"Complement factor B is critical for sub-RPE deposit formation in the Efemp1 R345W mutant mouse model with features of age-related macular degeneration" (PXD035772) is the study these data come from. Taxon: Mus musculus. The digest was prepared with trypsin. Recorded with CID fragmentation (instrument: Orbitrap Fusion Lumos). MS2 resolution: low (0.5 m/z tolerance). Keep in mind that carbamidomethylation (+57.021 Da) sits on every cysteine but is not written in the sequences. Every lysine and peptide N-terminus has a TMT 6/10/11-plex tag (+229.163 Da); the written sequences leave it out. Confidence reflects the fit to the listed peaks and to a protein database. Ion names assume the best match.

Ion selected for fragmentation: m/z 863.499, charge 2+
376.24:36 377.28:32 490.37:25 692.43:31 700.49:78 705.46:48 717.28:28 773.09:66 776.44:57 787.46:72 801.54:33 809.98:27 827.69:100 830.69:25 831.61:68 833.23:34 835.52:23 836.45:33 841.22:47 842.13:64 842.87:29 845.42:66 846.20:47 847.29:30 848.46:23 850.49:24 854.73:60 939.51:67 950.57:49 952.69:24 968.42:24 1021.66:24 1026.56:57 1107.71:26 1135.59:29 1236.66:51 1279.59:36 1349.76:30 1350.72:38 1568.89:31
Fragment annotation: [(376.24, "y1"), (700.49, "y4"), (787.46, "y5"), (950.57, "y6"), (1021.66, "y7"), (1135.59, "y8"), (1236.66, "y9"), (1349.76, "y10"), (490.37, "b2"), (705.46, "b4"), (776.44, "b5"), (939.51, "b6"), (1026.56, "b7"), (1350.72, "b10"), (854.73, "p-H2O^2+")]
Peptide call: FLTNAYSPVQK
Certainty: 99%
Alternatives: n/a
Modified residues: only the fixed ones; Calculated monoisotopic mass: 1724.9867 Da; Share of listed intensity explained: 43%; Cleavages seen: 8 of 10; Organism: Mus musculus; Precursor neutral mass: 1724.983 Da; Residues the ladder does not order: P8-Q10